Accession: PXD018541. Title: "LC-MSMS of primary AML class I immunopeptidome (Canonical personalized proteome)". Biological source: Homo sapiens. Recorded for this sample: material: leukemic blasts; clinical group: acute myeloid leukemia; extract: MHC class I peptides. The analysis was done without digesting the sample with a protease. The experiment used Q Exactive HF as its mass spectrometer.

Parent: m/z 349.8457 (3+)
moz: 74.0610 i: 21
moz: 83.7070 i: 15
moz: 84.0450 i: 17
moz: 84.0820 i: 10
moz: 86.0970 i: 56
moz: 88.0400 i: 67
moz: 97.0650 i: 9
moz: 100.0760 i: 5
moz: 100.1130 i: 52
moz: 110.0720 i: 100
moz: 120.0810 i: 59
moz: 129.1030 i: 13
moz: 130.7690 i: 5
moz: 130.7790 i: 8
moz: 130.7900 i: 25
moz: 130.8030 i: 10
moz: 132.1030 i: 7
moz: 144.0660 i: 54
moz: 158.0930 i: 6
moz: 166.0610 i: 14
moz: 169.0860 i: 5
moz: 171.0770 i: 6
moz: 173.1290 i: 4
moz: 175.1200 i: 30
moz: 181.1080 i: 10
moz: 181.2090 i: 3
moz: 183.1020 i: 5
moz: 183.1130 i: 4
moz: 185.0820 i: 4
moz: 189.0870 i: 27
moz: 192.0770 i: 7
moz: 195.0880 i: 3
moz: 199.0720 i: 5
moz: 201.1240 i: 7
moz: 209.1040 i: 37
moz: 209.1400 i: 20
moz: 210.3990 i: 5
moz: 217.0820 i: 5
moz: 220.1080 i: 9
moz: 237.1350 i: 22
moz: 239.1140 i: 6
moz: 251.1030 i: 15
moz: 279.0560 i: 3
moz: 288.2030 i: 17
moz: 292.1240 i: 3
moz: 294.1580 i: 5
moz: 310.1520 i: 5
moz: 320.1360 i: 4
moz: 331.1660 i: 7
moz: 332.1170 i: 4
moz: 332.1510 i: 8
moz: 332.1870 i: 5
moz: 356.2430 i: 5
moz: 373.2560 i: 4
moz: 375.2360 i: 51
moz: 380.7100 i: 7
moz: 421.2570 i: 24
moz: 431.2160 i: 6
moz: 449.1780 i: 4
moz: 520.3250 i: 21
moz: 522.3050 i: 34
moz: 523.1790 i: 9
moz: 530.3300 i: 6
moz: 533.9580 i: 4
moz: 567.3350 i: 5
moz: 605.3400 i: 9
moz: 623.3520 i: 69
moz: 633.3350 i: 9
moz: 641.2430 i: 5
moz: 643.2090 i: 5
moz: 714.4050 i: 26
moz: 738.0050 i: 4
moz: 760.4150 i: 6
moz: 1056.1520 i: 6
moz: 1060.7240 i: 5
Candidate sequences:
#1 DTAHTFSLR: secure
Chemical formula: C45H70N14O15 | Monoisotopic mass: 1046.5145 Da | Mass error: +0.7 ppm | Intensity explained: 54% | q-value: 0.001 | Protein match: Centrosomal protein of 95 kDa (CEP95, Q96GE4) | Residues whose order the peaks leave open: D1-T2
Assigned peaks:
74.0610: T immonium
86.0970: L/I immonium
88.0400: a1
110.0720: H immonium
120.0810: F immonium
158.0930: y1-NH3
173.1290: int. SL-CO
175.1200: y1
181.1080: int. AH-CO
183.1130: int. SL-H2O
189.0870: a2
199.0720: b2-H2O
201.1240: int. SL
209.1040: int. AH
217.0820: b2
239.1140: int. HT
288.2030: y2
310.1520: int. TAH
375.2360: y3
380.7100: y6++
522.3050: y4
605.3400: y5-H2O
623.3520: y5
760.4150: y6